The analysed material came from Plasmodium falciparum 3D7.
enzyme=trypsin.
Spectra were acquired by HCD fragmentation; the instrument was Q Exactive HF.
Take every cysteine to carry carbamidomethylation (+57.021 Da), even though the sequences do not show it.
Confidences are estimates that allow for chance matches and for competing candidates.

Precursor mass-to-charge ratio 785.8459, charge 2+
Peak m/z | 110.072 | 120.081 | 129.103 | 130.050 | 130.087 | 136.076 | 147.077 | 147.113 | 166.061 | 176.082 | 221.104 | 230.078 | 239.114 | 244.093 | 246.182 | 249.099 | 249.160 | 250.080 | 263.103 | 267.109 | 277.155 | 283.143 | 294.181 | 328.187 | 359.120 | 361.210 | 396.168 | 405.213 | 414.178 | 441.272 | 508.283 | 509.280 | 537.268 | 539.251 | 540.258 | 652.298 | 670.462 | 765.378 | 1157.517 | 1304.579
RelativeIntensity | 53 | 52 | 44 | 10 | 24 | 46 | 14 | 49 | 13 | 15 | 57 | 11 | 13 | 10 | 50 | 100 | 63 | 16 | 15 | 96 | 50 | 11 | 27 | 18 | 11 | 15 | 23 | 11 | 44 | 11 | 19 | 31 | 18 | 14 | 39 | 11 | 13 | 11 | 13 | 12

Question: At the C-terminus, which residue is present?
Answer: Lysine, i.e. K.

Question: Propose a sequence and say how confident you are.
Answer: EHFYNDLDNEFK
Chance of being right: 0.99

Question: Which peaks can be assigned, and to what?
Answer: 147.113 y1, 294.181 y2, 537.268 y4, 652.298 y5, 765.378 y6, 1157.517 y9, 1304.579 y10, 267.109 b2, 414.178 b3, 129.103 y1-H2O, 130.087 y1-NH3, 277.155 y2-NH3, 405.213 y3-H2O, 249.099 b2-H2O, 396.168 b3-H2O, 239.114 a2, 230.078 int. ND, 244.093 int. NE, 359.120 int. DNE, 110.072 immonium H, 120.081 immonium F, 136.076 immonium Y

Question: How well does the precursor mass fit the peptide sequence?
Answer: The error is +2.3 ppm, given a calculated m/z of 785.8441.

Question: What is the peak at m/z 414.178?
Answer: What appears at m/z 414.178 is b3, namely the first 3 residues (EHF), charge 1+.

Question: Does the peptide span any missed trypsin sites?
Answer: None were missed.

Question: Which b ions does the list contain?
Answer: b2 and b3.